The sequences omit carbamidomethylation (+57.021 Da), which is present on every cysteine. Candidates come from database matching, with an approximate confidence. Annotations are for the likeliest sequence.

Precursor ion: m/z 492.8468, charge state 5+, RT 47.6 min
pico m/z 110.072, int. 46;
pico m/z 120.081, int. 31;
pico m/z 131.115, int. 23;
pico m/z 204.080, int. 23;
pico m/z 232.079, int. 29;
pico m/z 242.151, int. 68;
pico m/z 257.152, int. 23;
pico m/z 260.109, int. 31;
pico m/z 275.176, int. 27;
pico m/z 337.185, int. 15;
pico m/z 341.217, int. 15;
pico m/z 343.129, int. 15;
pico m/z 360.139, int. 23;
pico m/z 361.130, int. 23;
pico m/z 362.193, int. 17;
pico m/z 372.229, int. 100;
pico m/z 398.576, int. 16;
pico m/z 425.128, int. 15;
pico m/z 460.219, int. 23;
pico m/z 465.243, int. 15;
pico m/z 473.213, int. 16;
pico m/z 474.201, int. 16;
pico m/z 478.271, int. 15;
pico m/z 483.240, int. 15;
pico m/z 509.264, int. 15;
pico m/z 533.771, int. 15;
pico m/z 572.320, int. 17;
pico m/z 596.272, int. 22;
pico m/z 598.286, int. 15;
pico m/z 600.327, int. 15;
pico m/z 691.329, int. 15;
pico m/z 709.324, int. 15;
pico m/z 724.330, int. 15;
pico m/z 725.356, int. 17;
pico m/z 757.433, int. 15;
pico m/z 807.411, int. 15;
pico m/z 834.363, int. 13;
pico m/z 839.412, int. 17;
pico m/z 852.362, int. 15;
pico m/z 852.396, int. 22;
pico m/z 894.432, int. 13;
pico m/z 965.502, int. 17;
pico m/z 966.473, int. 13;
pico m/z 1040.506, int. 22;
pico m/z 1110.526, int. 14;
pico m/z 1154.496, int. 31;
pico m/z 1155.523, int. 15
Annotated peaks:
275.176 y2
372.229 y3
533.771 y9++
242.151 b2
965.502 b8
483.240 b8++
360.139 int(CAQ)
110.072 immonium H
Match: LQCVDLHVISNDVCAQVHPQK, probability 90%
Elemental formula: C104H170N32O33S2; Monoisotopic mass: 2459.2049 Da; Error: -3.0 ppm; Matched intensity: 30%; Backbone bonds with an ion: 5 of 20; Observed mass: 2459.198 Da; Stretches of unproven order: L1-Q2, C3-V8, I9-D12, V13-H18, Q20-K21

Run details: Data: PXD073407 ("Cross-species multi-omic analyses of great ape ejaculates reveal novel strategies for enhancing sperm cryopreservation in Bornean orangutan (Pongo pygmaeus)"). Species listed for the study: Pan troglodytes and Pongo pygmaeus. Conditions of this sample: material: seminal plasma. Digestion was done with trypsin. Acquisition was done on Orbitrap Fusion.